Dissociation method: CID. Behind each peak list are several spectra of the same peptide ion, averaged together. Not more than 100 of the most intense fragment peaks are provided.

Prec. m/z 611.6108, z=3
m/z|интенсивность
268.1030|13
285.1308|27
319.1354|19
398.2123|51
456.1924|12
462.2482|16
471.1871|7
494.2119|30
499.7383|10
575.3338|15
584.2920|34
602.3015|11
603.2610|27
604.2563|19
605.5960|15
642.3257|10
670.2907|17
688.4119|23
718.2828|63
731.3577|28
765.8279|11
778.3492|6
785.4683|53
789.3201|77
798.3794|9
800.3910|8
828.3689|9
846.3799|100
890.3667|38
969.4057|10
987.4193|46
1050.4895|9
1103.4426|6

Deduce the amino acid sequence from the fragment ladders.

The precursor ion (m/z 611.6108, charge 3+) has a neutral mass of 1831.811 Da.

The y series is read from the C-terminus and starts from water plus a proton (19.018):
y2 319.1354: +300.1176 = possibly H + Y, or N + W (order not shown)
y3 456.1924: +137.0570 = H
y4 603.2610: +147.0686 = F
y5 718.2828: +115.0218 = D
y6 789.3201: +71.0373 = A
y7 890.3667: +101.0466 = T
y8 987.4193: +97.0526 = P
MH+ - last y ion: 845.40 = an unread stretch

b series, N-terminal end first, starting from the mass of a proton (1.007):
b2 285.1308: +284.1235 = possibly F + H (order not shown)
b3 398.2123: +113.0815 = L/I
b4 584.2920: +186.0797 = W
b5 731.3577: +147.0657 = F
b6 846.3799: +115.0222 = D

Result: [284.1235]LWFDPTADFH[300.1176], incomplete where a mass is shown. L = Leu or Ile.

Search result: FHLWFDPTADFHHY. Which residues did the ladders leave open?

Gap 284.1235 -> FH (284.127)
Gap 300.1176 -> HY (300.122)
Its calculated mass is 1831.811 Da, and the precursor gives 1831.811.

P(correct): 0.99
Fragment assignments: 846.38 (b6), 789.32 (y6), 718.28 (y5), 398.21 (b3), 987.42 (y8), 890.37 (y7), 584.29 (b4), 494.21 (y8²⁺), 731.36 (b5), 603.26 (y4), 285.13 (b2), 319.14 (y2), 604.26 (y4+i), 605.60 (precursor-H2O³⁺), 456.19 (y3), 765.83 (y12-H2O²⁺), 969.41 (y8-H2O), 828.37 (b6-H2O), 471.19 (internal ADFH)